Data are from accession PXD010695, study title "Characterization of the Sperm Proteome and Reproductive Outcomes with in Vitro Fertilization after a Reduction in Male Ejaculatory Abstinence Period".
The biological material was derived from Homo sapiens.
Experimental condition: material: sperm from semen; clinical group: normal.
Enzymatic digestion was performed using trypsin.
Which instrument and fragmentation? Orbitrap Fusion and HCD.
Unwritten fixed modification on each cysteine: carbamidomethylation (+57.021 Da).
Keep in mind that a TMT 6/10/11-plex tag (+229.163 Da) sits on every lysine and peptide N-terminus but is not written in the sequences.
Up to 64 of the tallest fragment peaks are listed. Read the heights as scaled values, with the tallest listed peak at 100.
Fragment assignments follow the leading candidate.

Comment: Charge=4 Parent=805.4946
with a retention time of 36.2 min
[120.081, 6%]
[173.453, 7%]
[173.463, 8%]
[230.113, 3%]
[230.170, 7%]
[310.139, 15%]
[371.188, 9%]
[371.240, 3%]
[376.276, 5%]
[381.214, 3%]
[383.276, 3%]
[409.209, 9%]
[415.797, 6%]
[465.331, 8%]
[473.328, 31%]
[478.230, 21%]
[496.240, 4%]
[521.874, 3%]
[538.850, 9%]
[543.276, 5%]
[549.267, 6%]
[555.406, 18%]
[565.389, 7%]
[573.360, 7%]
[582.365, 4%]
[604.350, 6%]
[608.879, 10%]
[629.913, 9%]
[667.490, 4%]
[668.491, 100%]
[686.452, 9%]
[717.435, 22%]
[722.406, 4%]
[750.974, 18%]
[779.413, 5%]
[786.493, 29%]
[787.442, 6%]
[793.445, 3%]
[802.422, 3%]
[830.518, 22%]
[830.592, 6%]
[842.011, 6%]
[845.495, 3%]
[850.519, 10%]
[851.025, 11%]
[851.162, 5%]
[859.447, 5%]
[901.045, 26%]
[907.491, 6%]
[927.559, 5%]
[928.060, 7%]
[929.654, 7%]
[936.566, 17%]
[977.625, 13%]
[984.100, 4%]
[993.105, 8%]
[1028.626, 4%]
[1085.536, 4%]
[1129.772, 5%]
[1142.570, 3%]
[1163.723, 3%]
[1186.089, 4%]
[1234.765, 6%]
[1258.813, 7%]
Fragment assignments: 376.28 (y1 +K) | 473.33 (y2 +P) | 830.59 (y3 +K) | 415.80 (y3 2+) | 929.65 (y4 +V) | 465.33 (y4 2+) | 521.87 (y5 2+ +I) | 1129.77 (y6 +S) | 565.39 (y6 2+) | 1258.81 (y7 +E) | 629.91 (y7 2+) | 686.45 (y8 2+ +I) | 750.97 (y9 2+ +E) | 786.49 (y10 2+ +A) | 850.52 (y11 2+ +Q) | 901.05 (y12 2+ +T) | 936.57 (y13 2+ +A) | 993.11 (y14 2+ +L) | 1028.63 (y15 2+ +A) | 851.16 (y20 3+) | 555.41 (b3 +VLL) | 668.49 (b4 +L) | 977.63 (b7 +PPD) | 1163.72 (b9 +VS) | 1234.77 (b10 +A) | 842.01 (y11-NH3 2+) | 927.56 (y13-H2O 2+) | 984.10 (y14-H2O 2+) | 230.11 (int. TQ) | 310.14 (int. PPD) | 409.21 (int. PPDV) | 496.24 (int. PPDVS) | 230.17 (cleaved tag) | 851.03 (y11 2+ 13C) | 928.06 (y13-H2O 2+ 13C)
Proposed sequence: VLLLPPDVSALATQAEIESIVKPK
Probability: 0.99
Formula: C140[13C]12H259N30[15N]3O41 | Theoretical neutral mass: 3217.9510 Da | Precursor mass error: -0.5 ppm | Backbone bonds with an ion: 18 of 23 | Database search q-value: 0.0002 | From protein: Reticulon-4 (RTN4, Q9NQC3) | Location: 948-971 | Taxon: Homo sapiens | Precursor neutral mass: 3217.949 Da